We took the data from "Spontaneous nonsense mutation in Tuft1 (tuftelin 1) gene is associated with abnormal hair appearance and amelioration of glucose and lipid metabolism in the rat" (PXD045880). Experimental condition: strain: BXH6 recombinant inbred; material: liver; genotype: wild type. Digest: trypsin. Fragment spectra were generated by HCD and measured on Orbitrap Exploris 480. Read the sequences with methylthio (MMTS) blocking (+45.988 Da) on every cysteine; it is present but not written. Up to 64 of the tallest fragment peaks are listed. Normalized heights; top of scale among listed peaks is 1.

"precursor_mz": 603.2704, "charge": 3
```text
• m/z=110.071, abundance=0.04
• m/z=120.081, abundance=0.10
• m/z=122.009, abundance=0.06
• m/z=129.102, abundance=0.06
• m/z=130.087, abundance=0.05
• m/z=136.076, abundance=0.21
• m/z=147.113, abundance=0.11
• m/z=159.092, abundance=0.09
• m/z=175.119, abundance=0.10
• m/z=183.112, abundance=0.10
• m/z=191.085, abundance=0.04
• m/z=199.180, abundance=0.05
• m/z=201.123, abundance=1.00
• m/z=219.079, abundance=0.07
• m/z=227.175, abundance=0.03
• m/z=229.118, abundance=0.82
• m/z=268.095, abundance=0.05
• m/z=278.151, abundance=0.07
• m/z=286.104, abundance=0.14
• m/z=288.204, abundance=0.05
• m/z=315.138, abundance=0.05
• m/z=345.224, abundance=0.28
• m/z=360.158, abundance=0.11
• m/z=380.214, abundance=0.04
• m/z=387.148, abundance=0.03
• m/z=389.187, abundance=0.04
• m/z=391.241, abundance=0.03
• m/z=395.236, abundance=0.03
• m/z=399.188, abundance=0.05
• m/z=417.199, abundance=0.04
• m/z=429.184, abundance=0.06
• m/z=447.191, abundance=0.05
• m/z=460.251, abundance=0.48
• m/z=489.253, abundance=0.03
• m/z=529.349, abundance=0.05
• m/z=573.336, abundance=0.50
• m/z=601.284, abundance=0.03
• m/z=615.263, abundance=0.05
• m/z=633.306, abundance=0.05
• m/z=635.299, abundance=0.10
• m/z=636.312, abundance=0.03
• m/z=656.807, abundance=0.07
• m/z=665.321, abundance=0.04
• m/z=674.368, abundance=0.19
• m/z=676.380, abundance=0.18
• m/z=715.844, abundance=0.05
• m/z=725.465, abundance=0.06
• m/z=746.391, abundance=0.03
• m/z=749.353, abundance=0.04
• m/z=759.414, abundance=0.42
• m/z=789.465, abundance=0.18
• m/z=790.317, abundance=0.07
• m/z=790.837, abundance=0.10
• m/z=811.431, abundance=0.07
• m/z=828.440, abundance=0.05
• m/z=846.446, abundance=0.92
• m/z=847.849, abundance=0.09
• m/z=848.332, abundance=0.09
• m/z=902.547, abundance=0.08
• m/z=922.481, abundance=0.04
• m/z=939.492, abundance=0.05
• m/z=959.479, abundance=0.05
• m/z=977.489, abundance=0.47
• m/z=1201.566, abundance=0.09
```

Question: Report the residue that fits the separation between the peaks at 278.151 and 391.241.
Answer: The spacing comes out at 113.090. That corresponds to leucine or isoleucine (L/I), residue mass 113.084.

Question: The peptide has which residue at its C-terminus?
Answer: Lysine, symbol K.

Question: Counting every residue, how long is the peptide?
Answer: Peptide length = 14 residues.

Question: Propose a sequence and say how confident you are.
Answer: LDCTQCLQHPWLMK (prob. 99%)

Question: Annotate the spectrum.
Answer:
- 110.07: immonium H
- 129.10: y1-H2O
- 130.09: y1-NH3
- 147.11: y1
- 159.09: immonium W
- 201.12: a2
- 229.12: b2
- 278.15: y2
- 391.24: y3
- 601.28: y9^2
- 656.81: y10-NH3^2
- 665.32: y10^2
- 674.37: y5
- 715.84: y11^2
- 811.43: y6
- 847.85: y13^2
- 939.49: y7
- 1201.57: y9

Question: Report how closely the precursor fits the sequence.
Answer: Theoretical m/z 603.2655; mass error +8.1 ppm.

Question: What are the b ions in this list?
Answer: b2.